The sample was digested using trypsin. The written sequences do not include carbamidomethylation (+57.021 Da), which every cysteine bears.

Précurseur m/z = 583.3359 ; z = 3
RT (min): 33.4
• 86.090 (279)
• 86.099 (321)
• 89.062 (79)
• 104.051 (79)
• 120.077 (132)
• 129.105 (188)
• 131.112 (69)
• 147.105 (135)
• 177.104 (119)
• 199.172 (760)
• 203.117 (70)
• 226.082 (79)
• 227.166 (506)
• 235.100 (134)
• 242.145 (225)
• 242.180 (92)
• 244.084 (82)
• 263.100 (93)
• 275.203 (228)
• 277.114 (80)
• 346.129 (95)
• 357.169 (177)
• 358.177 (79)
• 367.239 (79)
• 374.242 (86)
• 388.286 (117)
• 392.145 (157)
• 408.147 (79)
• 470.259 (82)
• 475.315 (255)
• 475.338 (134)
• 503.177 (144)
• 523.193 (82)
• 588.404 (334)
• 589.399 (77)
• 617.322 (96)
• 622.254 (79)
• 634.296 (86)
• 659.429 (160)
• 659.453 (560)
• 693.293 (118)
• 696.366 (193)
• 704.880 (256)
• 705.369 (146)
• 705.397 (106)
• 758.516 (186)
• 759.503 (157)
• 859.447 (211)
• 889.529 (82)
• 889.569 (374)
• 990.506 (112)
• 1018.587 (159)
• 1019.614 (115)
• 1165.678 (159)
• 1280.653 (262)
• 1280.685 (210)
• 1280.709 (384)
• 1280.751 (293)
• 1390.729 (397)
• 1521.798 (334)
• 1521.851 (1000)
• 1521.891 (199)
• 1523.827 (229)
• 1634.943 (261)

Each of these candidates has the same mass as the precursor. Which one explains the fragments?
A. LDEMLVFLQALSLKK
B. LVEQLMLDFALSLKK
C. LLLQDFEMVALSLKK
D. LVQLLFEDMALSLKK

C, sequence LLLQDFEMVALSLKK. Per candidate, the matched b and y ions number 6 for A, 8 for B, 15 for C and 6 for D.

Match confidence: 0.99
Labelled peaks: 275.203 y2; 388.286 y3; 475.315 y4; 588.404 y5; 659.453 y6; 758.516 y7; 889.569 y8; 1018.587 y9; 1165.678 y10; 1280.685 y11; 704.880 y12²⁺; 470.259 y12³⁺; 1521.851 y13; 1634.943 y14; 859.447 b7; 990.506 b8; 1390.729 y12-H2O; 696.366 y12-NH3²⁺; 392.145 int. DFE; 86.099 imm(L/I); 104.051 imm(M)